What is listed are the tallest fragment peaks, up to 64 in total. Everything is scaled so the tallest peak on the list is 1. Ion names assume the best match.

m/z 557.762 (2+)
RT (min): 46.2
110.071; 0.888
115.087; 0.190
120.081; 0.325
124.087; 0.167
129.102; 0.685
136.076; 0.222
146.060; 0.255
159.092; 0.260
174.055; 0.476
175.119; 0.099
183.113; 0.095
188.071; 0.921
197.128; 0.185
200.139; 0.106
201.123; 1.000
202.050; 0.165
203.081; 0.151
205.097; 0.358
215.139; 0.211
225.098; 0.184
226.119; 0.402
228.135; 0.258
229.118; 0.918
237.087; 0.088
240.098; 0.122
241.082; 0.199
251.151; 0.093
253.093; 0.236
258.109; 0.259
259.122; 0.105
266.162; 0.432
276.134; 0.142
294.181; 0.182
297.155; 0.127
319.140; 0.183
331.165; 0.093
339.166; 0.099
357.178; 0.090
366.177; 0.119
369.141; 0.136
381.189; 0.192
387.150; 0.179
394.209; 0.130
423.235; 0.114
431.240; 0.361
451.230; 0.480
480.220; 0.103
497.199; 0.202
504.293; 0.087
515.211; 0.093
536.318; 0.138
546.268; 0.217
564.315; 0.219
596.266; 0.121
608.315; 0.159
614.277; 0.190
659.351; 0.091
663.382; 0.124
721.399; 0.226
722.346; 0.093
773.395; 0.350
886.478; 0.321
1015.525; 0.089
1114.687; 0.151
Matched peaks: y1 205.10, W immonium 159.09, b2 258.11, b4-H2O 497.20, b2-NH3 241.08, b5 614.28, b3 387.15, y2 276.13, b3-H2O 369.14, b2-H2O 240.10, b5-H2O 596.27, b4 515.21
Suggested sequence: QEEQVPQAW
Assignment confidence: probable
Lower-ranked matches: EQEQPLGQW (unlikely)
The fragments do not clearly separate these candidates.
Calculated monoisotopic mass: 1113.5091 Da; Intensity explained: 14%; Cleavages seen: 6 of 8; Species: Homo sapiens; Residues the ladder does not order: Q1-E2, P6-Q7
Apparently also in the isolation window: VEINIDHKF/2 at m/z 557.80, with b2 229.12, y2 294.18, y3 431.24, y4 546.27, y5 659.35, y6 773.40, y7 886.48, y8 1015.53

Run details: The sample analysed here came from Homo sapiens. Proteogenomic study of the MHC class I immunopeptidome of primary non-small cell lung cancer tumors, using sample-specific RNA-seq databases to identify MHC I-associated peptides and classify them as mutated or unmutated tumor antigens. All runs are tumor samples from individual patients, some injected twice, with no treatment or control groups. Recorded for this sample: material: lung tumor tissue; clinical group: non-small cell lung carcinoma; extract: MHC class I immunoprecipitation (W6/32), eluted peptides. The analysis was done without digesting the sample with a protease. Acquisition was done on orbitrap.